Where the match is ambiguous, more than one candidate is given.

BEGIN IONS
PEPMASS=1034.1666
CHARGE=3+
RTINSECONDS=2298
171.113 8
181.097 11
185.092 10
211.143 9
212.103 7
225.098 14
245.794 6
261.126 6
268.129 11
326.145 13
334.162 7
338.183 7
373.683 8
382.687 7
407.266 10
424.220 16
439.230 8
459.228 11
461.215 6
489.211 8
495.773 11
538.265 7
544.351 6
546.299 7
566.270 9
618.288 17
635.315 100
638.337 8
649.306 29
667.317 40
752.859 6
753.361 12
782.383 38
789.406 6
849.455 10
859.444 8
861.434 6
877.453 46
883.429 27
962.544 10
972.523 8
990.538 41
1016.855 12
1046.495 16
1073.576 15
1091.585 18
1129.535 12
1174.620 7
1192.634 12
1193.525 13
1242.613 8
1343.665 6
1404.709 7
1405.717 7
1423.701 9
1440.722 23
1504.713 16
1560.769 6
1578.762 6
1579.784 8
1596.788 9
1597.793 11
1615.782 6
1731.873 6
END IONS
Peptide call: HSLNNTPLLTTTESSPTLM[+15.9949]YTFPNNYK
Confidence in the match: 99%
Formula: C137H210N34O46S
Calculated monoisotopic mass: 3099.4859 Da
Error: -2.6 ppm
Matched intensity: 85%
Bonds covered: 17 of 26
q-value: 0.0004
Source protein: Two component regulator three Y domain protein (Fjoh_0602, A5FMD2)
Location: 1852-1878
Protein's organism: Flavobacterium johnsoniae
Neutral mass: 3099.478 Da
Cleavage: one end was not made by the enzyme
Residues the ladder does not order: H1-S2, T12-S15, P16-L18, N25-K27
Peak identities:
- 185.092: int SP
- 211.143: int PL
- 212.103: int PN
- 225.098: b(2)
- 261.126: int LM[+15.9949]
- 326.145: int PNN
- 334.162: b(6)++
- 338.183: b(3)
- 373.683: b(7)-H2O++
- 382.687: b(7)++
- 424.220: y(3)
- 439.230: b(8)++
- 459.228: int PTLM[+15.9949]
- 489.211: int PNNY
- 495.773: b(9)++
- 538.265: y(4)
- 546.299: b(10)++
- 566.270: b(5)
- 618.288: y(5)-NH3
- 635.315: y(5)
- 638.337: b(12)-H2O++
- 649.306: b(6)-H2O
- 667.317: b(6)
- 752.859: y(12)++
- 782.383: y(6)
- 849.455: a(8)
- 859.444: b(8)-H2O
- 877.453: b(8)
- 883.429: y(7)
- 962.544: a(9)
- 972.523: b(9)-H2O
- 990.538: b(9)
- 1046.495: y(8)
- 1073.576: b(10)-H2O
- 1091.585: b(10)
- 1129.535: y(9)-CH4SO
- 1174.620: b(11)-H2O
- 1192.634: b(11)
- 1193.525: y(9)
- 1242.613: y(10)-CH4SO
- 1343.665: y(11)-CH4SO
- 1404.709: b(13)-H2O
- 1405.717: b(13)-H2O M+1
- 1440.722: y(12)-CH4SO
- 1504.713: y(12)
- 1596.788: b(15)
- 1597.793: b(15) M+1

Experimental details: The biological source of the sample is Flavobacterium johnsoniae UW101. Sample details: strain: UW101; extract: SDS-PAGE gel bands, trypsin digest. The protease used was trypsin. What were the spectra measured on? Orbitrap Fusion Lumos.